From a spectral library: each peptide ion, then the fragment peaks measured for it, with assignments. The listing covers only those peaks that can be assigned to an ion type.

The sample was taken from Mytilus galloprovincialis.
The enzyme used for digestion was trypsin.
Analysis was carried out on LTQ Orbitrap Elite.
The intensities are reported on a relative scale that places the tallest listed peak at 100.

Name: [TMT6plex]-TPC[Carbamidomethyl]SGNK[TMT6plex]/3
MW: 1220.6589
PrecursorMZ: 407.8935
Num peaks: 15
133.043 3 immonium C(cam)
230.170 67 cleaved tag
303.223 15 a1
331.218 100 b1
376.276 39 y1
473.292 10 y2-NH3
490.319 22 y2
530.313 5 y3-NH3
547.341 21 y3
560.306 10 a3
588.302 11 b3
617.342 2 y4-NH3
634.372 14 y4
647.338 2 a4
675.334 3 b4
Certainty: 0.99

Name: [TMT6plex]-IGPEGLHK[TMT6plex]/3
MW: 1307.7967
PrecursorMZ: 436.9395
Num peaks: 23
102.054 2 immonium E
110.071 77 immonium H
227.102 3 PE internal
230.170 62 cleaved tag
284.123 3 GPE internal
315.258 18 a1
341.144 3 GPEG internal
343.253 29 b1
372.280 3 a2
376.275 100 y1
400.275 71 b2
495.324 3 y2-H2O
513.333 62 y2
598.374 11 a4
626.371 32 b4
626.417 6 y3
655.396 13 a5
683.392 79 b5
768.480 37 a6
794.472 3 y5-H2O
796.474 14 b6
812.482 4 y5
966.553 4 y7
Certainty: 0.99